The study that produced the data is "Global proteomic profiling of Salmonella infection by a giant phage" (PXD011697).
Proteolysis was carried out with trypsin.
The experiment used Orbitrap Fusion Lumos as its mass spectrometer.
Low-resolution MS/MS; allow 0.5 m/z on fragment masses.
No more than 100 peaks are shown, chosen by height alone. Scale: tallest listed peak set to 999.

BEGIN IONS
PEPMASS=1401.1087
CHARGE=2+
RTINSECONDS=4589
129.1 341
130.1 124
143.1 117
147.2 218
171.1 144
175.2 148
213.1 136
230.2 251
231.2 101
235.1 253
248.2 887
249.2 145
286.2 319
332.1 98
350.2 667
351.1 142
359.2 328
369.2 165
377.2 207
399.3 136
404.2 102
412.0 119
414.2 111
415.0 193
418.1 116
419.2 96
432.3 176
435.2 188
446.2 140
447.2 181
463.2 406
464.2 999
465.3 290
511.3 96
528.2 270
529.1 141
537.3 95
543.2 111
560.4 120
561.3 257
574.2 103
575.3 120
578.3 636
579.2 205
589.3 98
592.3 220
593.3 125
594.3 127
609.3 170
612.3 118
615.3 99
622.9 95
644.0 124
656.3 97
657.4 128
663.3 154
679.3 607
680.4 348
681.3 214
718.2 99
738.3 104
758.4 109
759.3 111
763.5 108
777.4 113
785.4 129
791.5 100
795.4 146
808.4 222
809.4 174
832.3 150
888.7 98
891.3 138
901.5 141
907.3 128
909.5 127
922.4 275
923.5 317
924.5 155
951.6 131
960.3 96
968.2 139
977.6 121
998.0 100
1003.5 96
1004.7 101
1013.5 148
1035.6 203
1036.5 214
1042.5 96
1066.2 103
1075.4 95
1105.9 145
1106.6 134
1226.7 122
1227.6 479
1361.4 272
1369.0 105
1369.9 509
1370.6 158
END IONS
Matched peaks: y1 +K 147.2; y2 +T 248.2; y3 +E 377.2; y4 +S 464.2; y5 +N 578.3; y6 +T 679.3; y7 +E 808.4; y8 +N 922.4; y9 +L 1035.6; y20^2 1226.7; b2 +SM[Oxidation] 235.1; b3 +D 350.2; b4 +L 463.2; b5 +E 592.3; y1-H2O 129.1; y2-H2O 230.2; y3-H2O 359.2; y4-NH3 447.2; y5-NH3 561.3; b3-H2O 332.1; b5-H2O 574.2; b7-NH3 832.3; a4 435.2; y4-H2O or b4-NH3 446.2; b3 isotope 351.1; y4 isotope 465.3; y5 isotope 579.2; y6 isotope 680.4
Best candidate: SM[Oxidation]DLEQEC[Carbamidomethyl]ETLREELNETNSETK (prob. 0.99)
Mods: oxidation on M2 and carbamidomethylation on C8; Calculated mass: 2800.2015 Da; Explained intensity: 46%; Bond coverage: 13 of 22; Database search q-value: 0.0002; Neutral mass: 2800.203 Da